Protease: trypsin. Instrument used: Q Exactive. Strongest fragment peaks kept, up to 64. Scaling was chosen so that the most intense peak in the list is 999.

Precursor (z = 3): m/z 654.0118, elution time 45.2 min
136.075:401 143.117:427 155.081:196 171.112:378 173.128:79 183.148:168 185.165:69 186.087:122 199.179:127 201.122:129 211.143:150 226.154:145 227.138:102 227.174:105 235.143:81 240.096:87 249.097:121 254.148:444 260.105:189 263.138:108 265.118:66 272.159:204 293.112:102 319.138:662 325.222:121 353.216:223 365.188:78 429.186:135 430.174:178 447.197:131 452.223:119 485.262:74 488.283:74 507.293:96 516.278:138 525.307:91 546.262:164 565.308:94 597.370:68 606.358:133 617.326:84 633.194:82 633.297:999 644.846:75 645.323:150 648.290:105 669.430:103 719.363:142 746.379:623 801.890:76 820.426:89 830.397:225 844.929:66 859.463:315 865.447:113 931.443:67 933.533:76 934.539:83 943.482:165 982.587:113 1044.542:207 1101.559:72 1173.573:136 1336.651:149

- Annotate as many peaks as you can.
  319.138 = y2 +HY, 447.197 = y3 +Q, 546.262 = y4 +V, 633.297 = y5 +S, 746.379 = y6 +I, 859.463 = y7 +L, 1044.542 = y9 +GQ, 1336.651 = y11 +YE, 844.929 = y15²⁺, 171.112 = b2 +GL, 272.159 = b3 +T, 1101.559 = b11, 429.186 = y3-H2O, 430.174 = y3-NH3, 485.262 = y8-H2O²⁺, 943.482 = y17-NH3²⁺, 254.148 = b3-H2O, 507.293 = b6-H2O, 606.358 = b7-H2O, 143.117 = a2, 155.081 = int PG, 173.128 = int IS-CO, 186.087 = int GQ, 199.179 = int LI-CO, 201.122 = int IS, 227.174 = int LI, 235.143 = int VY-CO, 263.138 = int VY, 265.118 = int YE-CO, 293.112 = int YE, 353.216 = int PGVV, 452.223 = int SVQH, 516.278 = int PGVVY, 645.323 = int PGVVYE, 136.075 = imm(Y)

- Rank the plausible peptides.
  GLTPGVVYEGQLISVQHY
Est. probability: 99%
Alternatives: none found